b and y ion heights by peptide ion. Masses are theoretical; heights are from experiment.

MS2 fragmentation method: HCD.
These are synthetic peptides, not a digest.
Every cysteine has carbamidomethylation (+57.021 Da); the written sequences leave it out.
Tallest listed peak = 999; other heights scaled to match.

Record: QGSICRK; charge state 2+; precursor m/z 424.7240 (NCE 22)
147.113 589 y1
186.087 230 b2
273.119 100 b3
288.668 70 y4^2+
303.214 180 y2
332.184 380 y5^2+
351.671 999 b6^2+
360.695 330 y6^2+
463.245 699 y3
576.329 310 y4
663.361 649 y5
720.382 689 y6

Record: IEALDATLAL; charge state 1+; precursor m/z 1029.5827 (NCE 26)
203.139 14 y2
243.134 72 b2
314.171 275 b3
417.271 29 y4
427.255 203 b4
488.308 43 y5
542.282 319 b5
603.335 29 y6
613.319 362 b6
714.367 999 b7
716.419 43 y7
787.456 29 y8
827.451 594 b8
898.488 565 b9

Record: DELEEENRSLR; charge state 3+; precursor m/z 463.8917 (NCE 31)
175.119 80 y1
245.077 210 b2
323.193 90 y5^2+
375.235 20 y3
387.714 70 y6^2+
452.236 270 y7^2+
516.757 559 y8^2+
573.299 999 y9^2+
637.820 20 y10^2+

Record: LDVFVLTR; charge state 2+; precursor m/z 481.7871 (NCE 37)
175.119 230 y1
229.118 460 b2
276.167 100 y2
328.187 110 b3
389.251 280 y3
475.255 20 b4
488.319 609 y4
635.388 999 y5
734.456 579 y6
849.483 509 y7

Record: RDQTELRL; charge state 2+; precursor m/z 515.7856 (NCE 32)
132.102 138 y1
272.135 241 b2
288.203 310 y2
400.194 52 b3
401.287 620 y3
437.735 34 y7^2+
450.238 327 b7^2+
501.242 103 b4
630.284 999 b5
631.377 52 y5
743.368 276 b6
759.436 207 y6
874.463 172 y7

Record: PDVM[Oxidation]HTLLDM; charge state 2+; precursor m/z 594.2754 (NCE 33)
150.058 959 y1
213.087 519 b2
265.085 999 y2
298.628 130 b5^2+
312.155 140 b3
349.152 879 b6^2+
378.169 80 y3
405.694 679 b7^2+
459.191 190 b4
462.236 200 b8^2+
519.750 969 b9^2+
596.250 190 b5
697.297 390 b6
729.360 70 y6
810.381 509 b7
923.466 260 b8
975.464 70 y8
1038.492 230 b9
1090.491 100 y9

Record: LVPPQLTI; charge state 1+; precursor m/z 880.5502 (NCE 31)
233.150 30 y2
310.213 130 b3
346.234 30 y3
407.265 40 b4
474.292 30 y4
535.324 90 b5
571.345 999 y5
648.408 100 b6
749.456 50 b7

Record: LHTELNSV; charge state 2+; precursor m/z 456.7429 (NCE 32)
118.086 549 y1
205.118 649 y2
241.124 10 b4^2+
251.150 999 b2
319.161 20 y3
352.198 270 b3
354.687 30 b6^2+
398.203 50 b7^2+
481.241 749 b4
594.325 589 b5
708.367 340 b6
795.400 120 b7